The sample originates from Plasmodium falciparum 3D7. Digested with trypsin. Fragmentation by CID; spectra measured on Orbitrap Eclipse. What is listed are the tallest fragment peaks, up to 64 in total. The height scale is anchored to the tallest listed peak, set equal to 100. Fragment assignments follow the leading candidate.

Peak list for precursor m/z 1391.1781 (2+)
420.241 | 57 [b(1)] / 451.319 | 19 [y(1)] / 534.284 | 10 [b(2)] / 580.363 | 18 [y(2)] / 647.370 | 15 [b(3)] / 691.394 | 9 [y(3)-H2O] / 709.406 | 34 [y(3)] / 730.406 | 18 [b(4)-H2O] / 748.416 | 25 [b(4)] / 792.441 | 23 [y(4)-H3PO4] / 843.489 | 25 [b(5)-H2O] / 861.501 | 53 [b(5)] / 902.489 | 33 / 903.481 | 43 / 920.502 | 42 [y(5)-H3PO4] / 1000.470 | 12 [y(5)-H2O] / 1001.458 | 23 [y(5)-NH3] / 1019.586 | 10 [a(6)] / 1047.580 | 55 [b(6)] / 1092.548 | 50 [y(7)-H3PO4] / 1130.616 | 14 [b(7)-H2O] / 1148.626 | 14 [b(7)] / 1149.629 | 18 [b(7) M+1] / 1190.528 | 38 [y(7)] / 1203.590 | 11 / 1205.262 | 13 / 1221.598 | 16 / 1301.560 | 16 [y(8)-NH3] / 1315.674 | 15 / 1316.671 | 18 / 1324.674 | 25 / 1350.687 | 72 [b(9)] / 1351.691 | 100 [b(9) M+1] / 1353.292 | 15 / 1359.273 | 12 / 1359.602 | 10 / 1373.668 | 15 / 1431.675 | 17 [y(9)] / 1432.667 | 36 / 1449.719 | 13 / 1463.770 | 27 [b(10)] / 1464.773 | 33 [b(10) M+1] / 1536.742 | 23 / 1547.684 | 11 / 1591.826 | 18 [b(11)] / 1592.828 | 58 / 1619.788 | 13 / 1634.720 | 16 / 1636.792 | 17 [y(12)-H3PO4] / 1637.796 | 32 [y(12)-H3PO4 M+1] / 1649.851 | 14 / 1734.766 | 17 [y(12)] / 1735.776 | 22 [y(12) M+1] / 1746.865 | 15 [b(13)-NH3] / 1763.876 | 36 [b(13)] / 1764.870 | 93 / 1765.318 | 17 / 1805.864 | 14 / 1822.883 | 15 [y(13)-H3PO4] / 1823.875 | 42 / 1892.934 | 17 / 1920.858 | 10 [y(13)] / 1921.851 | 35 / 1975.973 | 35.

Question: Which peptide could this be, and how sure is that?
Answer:
#1 (tmtpro)-DNLTLWTSDLQGDQT(ph)EEK(tmtpro) (confident, 99%)

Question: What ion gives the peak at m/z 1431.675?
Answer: m/z 1431.675 is labelled y(9), which refers to the last 9 residues (LQGDQTEEK), charge 1+.